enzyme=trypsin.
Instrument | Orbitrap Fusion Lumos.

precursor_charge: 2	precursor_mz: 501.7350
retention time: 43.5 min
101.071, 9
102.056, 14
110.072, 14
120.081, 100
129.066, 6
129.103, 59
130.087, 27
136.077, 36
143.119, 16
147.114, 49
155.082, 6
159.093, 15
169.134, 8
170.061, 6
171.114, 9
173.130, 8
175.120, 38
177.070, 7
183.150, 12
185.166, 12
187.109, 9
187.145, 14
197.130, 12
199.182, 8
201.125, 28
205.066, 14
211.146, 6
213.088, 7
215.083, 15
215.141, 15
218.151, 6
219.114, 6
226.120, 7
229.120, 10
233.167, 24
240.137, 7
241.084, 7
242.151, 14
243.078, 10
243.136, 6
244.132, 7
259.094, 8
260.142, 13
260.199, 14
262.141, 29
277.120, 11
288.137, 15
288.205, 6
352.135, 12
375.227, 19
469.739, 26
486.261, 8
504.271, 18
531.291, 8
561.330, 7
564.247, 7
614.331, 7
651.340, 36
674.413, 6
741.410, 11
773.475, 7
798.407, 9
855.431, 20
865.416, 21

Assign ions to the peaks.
{"imm(E)": 102.06, "imm(F)": 120.08, "y1-H2O": 129.10, "y1-NH3": 130.09, "y1": 147.11, "a2": 177.07, "b2": 205.07, "y2-H2O": 244.13, "y2": 262.14, "b3-CH4SO": 288.14, "b3": 352.14, "y3": 375.23, "precursor-CH4SO^2": 469.74, "y4-H2O": 486.26, "y4": 504.27, "b5-CH4SO": 564.25, "y5": 651.34, "y6": 798.41, "y7": 855.43}

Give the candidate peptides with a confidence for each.
M(+15.99)GFFELDK
Est. probability: 0.99

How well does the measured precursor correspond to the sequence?
m/z (calc) = 501.7337; error = +2.6 ppm.

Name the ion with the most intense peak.
Identity of m/z 120.081: imm(F) - the immonium ion of phenylalanine.

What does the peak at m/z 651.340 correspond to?
m/z 651.340 is y5: the last 5 residues (FELDK), charge 1+.